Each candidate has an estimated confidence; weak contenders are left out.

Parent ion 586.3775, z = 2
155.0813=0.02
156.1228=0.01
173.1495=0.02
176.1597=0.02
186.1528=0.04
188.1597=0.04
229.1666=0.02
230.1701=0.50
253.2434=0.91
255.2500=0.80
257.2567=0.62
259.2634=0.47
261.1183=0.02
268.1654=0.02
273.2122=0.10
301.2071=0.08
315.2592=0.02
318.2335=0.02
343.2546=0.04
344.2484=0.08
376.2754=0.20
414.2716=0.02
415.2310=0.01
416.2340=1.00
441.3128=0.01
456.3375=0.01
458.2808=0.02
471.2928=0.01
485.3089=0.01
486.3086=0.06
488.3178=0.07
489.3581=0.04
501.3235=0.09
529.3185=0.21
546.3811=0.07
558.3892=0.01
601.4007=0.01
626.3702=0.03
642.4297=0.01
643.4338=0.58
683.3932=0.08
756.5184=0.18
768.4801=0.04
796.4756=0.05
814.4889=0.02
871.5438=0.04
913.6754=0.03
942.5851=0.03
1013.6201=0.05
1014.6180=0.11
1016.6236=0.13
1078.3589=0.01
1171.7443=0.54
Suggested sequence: [+229.1629]-ADLPGLK[+229.1629]
Estimated probability: 50%
Competing matches: [+229.1629]-ADIPGLK[+229.1629] (50%)
Observed mass: 1170.740 Da
Matched peaks for the leading candidate:
intact tag 230.1701
internal LPG 268.1654
a1 273.2122
b1 301.2071
y1 376.2754
b2 416.2340
y2 489.3581
a3 501.3235
b3 529.3185
y3 546.3811
b4 626.3702
y4 643.4338
b5 683.3932
y5 756.5184
a6 768.4801
b6 796.4756
y6 871.5438
p 1171.7443

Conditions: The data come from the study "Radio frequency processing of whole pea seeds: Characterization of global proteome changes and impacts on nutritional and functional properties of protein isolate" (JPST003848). Species of origin: Lathyrus oleraceus subsp. oleraceus. Conditions of this sample: material: seed protein isolate. The proteins had been digested by trypsin. The peptides were measured on Q Exactive.